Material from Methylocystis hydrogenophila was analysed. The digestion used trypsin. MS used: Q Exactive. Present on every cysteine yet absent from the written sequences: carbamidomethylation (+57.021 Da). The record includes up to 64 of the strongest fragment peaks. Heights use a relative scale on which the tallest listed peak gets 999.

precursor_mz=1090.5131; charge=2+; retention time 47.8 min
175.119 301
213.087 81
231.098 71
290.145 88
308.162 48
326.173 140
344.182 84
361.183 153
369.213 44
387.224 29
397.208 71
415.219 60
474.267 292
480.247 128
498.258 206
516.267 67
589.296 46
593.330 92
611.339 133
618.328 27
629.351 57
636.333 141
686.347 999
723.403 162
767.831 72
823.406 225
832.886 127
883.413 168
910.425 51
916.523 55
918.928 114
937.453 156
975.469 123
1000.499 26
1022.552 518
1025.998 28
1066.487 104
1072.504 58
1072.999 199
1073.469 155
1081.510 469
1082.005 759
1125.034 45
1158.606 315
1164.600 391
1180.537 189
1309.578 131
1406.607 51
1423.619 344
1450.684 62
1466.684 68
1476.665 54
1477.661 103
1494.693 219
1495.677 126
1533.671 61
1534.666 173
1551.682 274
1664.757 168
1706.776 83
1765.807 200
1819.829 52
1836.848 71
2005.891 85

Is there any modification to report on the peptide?
No modification to report.

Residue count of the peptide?
19 residues.

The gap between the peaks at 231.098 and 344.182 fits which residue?
The match is leucine or isoleucine (L/I): gap 113.084, residue mass 113.084.

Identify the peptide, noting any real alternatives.
- ETLATLQNENENHPDLADR (confident)

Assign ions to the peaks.
175.119 (y1), 213.087 (b2-H2O), 231.098 (b2), 290.145 (y2), 326.173 (b3-H2O), 344.182 (b3), 361.183 (y3), 387.224 (a4), 397.208 (b4-H2O), 415.219 (b4), 474.267 (y4), 498.258 (b5-H2O), 516.267 (b5), 589.296 (y5), 611.339 (b6-H2O), 629.351 (b6), 686.347 (y6), 767.831 (y13-NH3²⁺), 823.406 (y7), 832.886 (y14²⁺), 883.413 (y15²⁺), 910.425 (b16²⁺), 918.928 (y16²⁺), 937.453 (y8), 975.469 (y17²⁺), 1000.499 (b9), 1025.998 (y18²⁺), 1066.487 (y9), 1081.510 (precursor-H2O²⁺), 1082.005 (precursor-NH3²⁺), 1180.537 (y10), 1309.578 (y11), 1406.607 (y12-NH3), 1423.619 (y12), 1466.684 (a13), 1476.665 (b13-H2O), 1477.661 (b13-NH3), 1494.693 (b13), 1533.671 (y13-H2O), 1534.666 (y13-NH3), 1551.682 (y13), 1664.757 (y14), 1706.776 (b15), 1765.807 (y15), 1836.848 (y16)

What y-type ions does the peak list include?
y1, y2, y3, y4, y5, y6, y7, y8, y9, y10, y11, y12, y13, y14, y15, y16, y17 and y18.

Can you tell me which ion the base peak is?
The ion y6 gives the peak at m/z 686.347; it corresponds to the last 6 residues (PDLADR), charge 1+.

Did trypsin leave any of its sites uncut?
There are none.